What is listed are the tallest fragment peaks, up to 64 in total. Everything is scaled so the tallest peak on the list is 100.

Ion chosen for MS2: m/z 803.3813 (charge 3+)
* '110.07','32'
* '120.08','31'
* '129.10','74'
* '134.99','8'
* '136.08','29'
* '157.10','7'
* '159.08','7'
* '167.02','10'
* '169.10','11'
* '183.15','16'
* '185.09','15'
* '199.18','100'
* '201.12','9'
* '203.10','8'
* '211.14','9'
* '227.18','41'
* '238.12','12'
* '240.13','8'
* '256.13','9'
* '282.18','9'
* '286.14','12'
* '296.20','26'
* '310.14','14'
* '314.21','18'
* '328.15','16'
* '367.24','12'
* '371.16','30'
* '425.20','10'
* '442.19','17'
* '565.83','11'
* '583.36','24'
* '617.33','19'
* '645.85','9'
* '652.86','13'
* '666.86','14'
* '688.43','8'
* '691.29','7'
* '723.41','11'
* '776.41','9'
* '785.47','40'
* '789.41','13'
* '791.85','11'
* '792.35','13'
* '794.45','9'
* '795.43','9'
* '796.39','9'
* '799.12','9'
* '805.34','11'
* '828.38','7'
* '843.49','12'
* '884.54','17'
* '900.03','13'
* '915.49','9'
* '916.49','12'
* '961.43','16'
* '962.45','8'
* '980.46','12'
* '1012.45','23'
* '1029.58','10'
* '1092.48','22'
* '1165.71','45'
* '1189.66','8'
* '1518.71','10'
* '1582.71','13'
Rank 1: IISAPSADAPM(ox)FVMGVNHEKYD
How sure: 85%
Competing matches: none
Modified residues: oxidation on M11
Calculated mass: 2407.1188 Da
Error: +1.3 ppm
Share of listed intensity explained: 46%
Bonds covered: 8 of 21
Protein match: Glyceraldehyde-3-phosphate dehydrogenase (GAPDH, P04406)
Protein positions: 120-141
Precursor neutral mass: 2407.122 Da
Order not fixed by the main ion series: P5-A9, P10-V13, G15-V16, N17-E19, K20-D22
Fragment ions:
110.07	imm. H
120.08	imm. F
136.08	imm. Y
199.18	a2
227.18	b2
238.12	SAP-18 internal
256.13	SAP internal
296.20	b3-18
314.21	b3
367.24	b4-18
371.16	PSAD internal
425.20	y3
442.19	PSADA internal
791.85	y13^2+
792.35	y13^2+ M+1
805.34	y6
961.43	y8
980.46	y18-64^2+
1012.45	y18^2+
1092.48	y9
1518.71	y13-64
1582.71	y13

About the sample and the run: Species listed for the study: Escherichia coli and Homo sapiens. Recorded for this sample: strain: A549; material: cells. The peptides went into the measurement without being digested by a protease. Fragment spectra were generated by HCD and measured on Orbitrap Exploris 480.